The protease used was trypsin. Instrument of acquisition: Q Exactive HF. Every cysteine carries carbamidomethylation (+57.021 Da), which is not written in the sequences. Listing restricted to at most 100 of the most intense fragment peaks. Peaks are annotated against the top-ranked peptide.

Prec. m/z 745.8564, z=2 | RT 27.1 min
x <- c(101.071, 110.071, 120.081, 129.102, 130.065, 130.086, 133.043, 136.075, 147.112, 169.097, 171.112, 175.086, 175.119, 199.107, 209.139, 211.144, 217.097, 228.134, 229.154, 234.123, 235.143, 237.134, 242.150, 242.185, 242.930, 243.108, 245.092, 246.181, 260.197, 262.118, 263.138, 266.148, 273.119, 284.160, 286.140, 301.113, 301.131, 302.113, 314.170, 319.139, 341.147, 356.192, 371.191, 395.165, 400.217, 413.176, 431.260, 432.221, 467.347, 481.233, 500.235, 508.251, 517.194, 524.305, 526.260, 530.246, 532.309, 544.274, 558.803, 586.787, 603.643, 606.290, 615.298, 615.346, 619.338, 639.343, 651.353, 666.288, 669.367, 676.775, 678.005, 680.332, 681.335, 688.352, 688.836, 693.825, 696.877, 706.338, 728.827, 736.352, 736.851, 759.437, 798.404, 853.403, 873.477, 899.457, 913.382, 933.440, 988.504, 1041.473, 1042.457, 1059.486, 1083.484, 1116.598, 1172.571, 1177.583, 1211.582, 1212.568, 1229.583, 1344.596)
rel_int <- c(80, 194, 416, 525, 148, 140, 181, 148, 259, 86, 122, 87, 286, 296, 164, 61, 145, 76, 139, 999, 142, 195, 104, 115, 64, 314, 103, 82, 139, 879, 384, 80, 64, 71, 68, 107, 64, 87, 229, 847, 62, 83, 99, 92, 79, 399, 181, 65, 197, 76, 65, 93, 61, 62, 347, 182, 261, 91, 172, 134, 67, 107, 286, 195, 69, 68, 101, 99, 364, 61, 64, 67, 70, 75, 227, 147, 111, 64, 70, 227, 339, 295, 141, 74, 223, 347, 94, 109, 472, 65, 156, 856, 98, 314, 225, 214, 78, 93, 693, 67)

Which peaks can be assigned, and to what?
110.071 → Imm-H
120.081 → Imm-F
129.102 → y1-H2O
130.086 → y1-NH3
133.043 → Imm-C(cam)
147.112 → y1
171.112 → int(GL)
228.134 → int(NL)
234.123 → a2
242.185 → y2-H2O
245.092 → b2-NH3
260.197 → y2
262.118 → b2
273.119 → int(TGN)
301.131 → b3-H2O
302.113 → b3-NH3
319.139 → b3
431.260 → y4
432.221 → b4
530.246 → y9++
532.309 → y5
586.787 → y10++
606.290 → y11-H2O++
615.298 → y11++
651.353 → y6-H2O
669.367 → y6
688.836 → y12++
736.851 → prec-H2O++
798.404 → y7
899.457 → y8
1041.473 → y9-H2O
1059.486 → y9
1172.571 → y10
1211.582 → y11-H2O
1212.568 → y11-NH3
1229.583 → y11
1344.596 → b12

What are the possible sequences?
1) NFGLCTEHTGNLK | very strong

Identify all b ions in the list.
b2, b3, b4 and b12.

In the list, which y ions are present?
y1, y2, y4, y5, y6, y7, y8, y9, y10, y11 and y12.